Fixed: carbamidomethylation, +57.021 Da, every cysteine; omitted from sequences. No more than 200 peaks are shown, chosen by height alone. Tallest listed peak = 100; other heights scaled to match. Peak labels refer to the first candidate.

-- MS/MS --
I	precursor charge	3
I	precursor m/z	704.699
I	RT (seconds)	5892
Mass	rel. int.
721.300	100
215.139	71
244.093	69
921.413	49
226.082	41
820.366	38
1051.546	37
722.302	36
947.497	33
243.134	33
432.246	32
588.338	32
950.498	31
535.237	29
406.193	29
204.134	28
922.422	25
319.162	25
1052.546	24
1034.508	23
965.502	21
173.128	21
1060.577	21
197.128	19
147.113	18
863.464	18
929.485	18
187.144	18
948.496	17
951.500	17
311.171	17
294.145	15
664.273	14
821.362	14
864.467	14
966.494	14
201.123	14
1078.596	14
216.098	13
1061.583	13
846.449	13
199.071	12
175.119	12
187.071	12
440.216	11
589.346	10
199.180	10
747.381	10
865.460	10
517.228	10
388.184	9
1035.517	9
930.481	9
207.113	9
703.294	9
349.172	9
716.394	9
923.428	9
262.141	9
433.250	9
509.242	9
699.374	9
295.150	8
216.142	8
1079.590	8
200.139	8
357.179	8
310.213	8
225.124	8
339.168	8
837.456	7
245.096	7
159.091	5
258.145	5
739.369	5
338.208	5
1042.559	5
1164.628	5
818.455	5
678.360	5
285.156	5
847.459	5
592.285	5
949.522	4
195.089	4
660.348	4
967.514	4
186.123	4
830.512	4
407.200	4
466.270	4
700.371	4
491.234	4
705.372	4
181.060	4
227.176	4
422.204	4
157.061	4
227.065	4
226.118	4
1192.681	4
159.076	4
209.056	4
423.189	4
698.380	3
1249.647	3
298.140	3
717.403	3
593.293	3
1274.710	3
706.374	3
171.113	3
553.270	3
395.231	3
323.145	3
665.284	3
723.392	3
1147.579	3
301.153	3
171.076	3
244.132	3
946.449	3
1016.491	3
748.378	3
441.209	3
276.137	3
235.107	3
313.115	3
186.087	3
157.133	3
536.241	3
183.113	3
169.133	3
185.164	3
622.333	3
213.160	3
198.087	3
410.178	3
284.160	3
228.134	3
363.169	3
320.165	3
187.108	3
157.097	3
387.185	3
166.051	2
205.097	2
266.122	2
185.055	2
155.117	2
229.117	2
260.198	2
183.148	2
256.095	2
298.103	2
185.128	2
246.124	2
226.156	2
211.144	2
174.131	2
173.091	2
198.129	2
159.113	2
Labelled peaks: 147.113 y1; 262.141 y2; 349.172 y3; 406.193 y4; 535.237 y5; 664.273 y6; 721.300 y7; 820.366 y8; 921.413 y9; 1034.508 y10; 1147.579 y11; 243.134 b2; 678.360 b7; 965.502 b10; 1078.596 b11; 244.132 y2-H2O; 388.184 y4-H2O; 195.089 y4-NH3^2+; 517.228 y5-H2O; 1016.491 y10-H2O; 509.242 y10-NH3^2+; 225.124 b2-H2O; 338.208 b3-H2O; 395.231 b4-H2O; 466.270 b5-H2O; 660.348 b7-H2O; 747.381 b8-H2O; 846.449 b9-H2O; 947.497 b10-H2O; 1060.577 b11-H2O; 1274.710 b13-H2O; 215.139 a2; 157.097 int(VG); 159.076 int(GE-CO); 159.113 int(SV-CO); 171.113 int(LG); 173.128 int(VT-CO); 183.113 int(VT-H2O); 186.087 int(GAG); 187.071 int(GE); 187.108 int(SV); 199.180 int(LL-CO); 201.123 int(VT); 227.176 int(LL); 258.145 int(TVG); 266.122 int(AGH); 323.145 int(GAGH); 387.185 int(TVGE); 174.131 int(VT-CO) isotope; 216.142 a2 isotope; 407.200 y4 isotope; 536.241 y5 isotope; 722.302 y7 isotope; 748.378 b8-H2O isotope; 847.459 b9-H2O isotope; 922.422 y9 isotope; 923.428 y9 2nd isotope; 948.496 b10-H2O isotope; 1035.517 y10 isotope; 1061.583 b11-H2O isotope
Candidate: ELLGAGHSVTILTVGEEGSDK - confident
Modifications: none | Molecular formula: C90H150N24O34 | Theoretical neutral mass: 2111.0746 Da | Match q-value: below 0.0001 | Precursor neutral mass: 2111.075 Da | Order not fixed by the main ion series: E1-L2, L3-H7, S8-T10

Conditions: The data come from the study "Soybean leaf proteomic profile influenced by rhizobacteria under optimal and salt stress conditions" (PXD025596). The sample derives from Glycine max. The sample: material: leaf; setting: growth chamber, vermiculite; time: 28 days after planting. Proteins were subjected to digestion with trypsin. Recorded on Q Exactive HF.